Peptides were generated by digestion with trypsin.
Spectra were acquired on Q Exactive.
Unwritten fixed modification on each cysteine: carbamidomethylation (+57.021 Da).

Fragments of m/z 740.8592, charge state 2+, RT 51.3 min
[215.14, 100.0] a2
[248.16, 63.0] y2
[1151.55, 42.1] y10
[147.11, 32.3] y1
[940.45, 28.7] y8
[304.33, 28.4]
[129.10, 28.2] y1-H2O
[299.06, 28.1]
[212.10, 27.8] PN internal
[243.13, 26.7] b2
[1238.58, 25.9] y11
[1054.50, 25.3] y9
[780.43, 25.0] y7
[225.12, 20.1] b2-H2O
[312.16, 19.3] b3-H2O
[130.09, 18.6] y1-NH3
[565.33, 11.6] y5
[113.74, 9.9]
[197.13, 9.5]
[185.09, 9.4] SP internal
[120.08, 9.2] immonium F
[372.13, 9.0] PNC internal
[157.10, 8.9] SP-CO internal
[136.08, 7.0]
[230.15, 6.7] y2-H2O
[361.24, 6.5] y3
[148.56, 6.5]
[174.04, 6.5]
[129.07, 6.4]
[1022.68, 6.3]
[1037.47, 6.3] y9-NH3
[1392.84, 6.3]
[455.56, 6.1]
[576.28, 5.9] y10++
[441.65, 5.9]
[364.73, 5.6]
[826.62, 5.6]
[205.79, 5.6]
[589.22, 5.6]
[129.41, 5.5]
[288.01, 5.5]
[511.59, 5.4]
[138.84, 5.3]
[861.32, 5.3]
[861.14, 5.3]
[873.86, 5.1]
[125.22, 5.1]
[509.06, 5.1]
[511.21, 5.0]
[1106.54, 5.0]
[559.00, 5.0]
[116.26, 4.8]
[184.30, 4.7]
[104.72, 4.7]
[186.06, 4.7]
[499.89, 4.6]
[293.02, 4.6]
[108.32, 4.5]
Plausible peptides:
1) EISPNCSQGFITK (very strong, 99%)
Formula: C63H101N17O22S; Theoretical neutral mass: 1479.7028 Da; Mass error: +0.7 ppm; Matched intensity: 69%; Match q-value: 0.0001